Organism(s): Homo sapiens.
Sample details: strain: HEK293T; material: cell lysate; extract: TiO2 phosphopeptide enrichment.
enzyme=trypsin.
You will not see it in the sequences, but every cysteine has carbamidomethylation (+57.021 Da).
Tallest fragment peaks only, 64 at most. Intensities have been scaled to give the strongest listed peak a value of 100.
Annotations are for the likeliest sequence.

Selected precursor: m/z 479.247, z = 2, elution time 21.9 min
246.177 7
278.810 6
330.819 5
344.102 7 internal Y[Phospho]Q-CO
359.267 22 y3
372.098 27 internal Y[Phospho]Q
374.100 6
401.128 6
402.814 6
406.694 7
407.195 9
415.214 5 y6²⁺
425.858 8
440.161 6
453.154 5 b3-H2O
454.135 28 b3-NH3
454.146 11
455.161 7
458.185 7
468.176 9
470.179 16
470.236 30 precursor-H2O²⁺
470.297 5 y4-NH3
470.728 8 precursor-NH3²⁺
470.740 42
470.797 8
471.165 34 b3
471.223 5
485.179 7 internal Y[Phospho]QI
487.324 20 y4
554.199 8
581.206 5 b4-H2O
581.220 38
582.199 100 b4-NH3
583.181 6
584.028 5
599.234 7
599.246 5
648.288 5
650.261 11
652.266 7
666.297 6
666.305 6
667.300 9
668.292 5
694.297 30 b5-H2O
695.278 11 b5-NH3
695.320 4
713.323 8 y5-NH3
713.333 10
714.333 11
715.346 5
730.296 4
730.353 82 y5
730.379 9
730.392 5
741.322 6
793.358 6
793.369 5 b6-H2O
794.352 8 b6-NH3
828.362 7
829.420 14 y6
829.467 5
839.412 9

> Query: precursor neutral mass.
A neutral mass of 956.479 Da follows from (m/z − 1.00728) × 2.

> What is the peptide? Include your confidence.
QVY[Phospho]QIVK [99%]

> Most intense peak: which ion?
The peak at m/z 582.199 is the ion b4-NH3, which here means the first 4 residues (QVYQ), charge 1+ after loss of ammonia.

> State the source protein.
N-acetylneuraminate-9-phosphate synthase (NANS, Q9NR45), residues 167 to 173.

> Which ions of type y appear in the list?
y3, y4, y5 and y6.

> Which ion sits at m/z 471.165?
m/z 471.165 represents b3, namely the first 3 residues (QVY), charge 1+.